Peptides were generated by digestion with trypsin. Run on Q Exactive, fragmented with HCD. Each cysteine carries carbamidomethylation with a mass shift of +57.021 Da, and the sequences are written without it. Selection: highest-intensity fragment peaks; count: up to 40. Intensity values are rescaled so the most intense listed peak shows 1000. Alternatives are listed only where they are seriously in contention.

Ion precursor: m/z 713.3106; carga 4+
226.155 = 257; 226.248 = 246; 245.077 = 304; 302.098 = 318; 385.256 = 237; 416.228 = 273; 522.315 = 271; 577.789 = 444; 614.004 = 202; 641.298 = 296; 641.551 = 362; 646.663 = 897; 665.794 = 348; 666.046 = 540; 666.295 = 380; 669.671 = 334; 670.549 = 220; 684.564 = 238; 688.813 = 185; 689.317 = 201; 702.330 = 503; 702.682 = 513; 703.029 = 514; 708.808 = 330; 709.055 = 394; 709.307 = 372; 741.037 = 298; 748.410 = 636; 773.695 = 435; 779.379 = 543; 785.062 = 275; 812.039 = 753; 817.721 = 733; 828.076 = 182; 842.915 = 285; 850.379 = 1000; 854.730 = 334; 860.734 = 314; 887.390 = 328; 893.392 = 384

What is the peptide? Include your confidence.
  GDEDDDVS[Phospho]PRPFGTQPKT[Phospho]PEHPLR 98%

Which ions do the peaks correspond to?
385.26 (y3), 522.32 (y4), 748.41 (y6), 577.79 (y9++), 842.92 (y14++), 646.66 (y16+++), 702.33 (y17+++), 773.70 (y19+++), 812.04 (y20+++), 850.38 (y21+++), 893.39 (y22+++), 302.10 (b3), 416.23 (y7-H3PO4++), 688.81 (precursor-H3PO4++++), 708.81 (precursor-H2O++++), 709.06 (precursor-NH3++++), 226.16 (int. PK), 245.08 (int. DE), 709.31 (precursor-NH3++++ iso1)

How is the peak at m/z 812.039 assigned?
Identity of m/z 812.039: y20+++ - the last 20 residues (DDVSPRPFGTQPKTPEHPLR), charge 3+.

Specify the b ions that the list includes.
b3.

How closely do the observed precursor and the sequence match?
The expected m/z is 713.3087, making the error +2.6 ppm.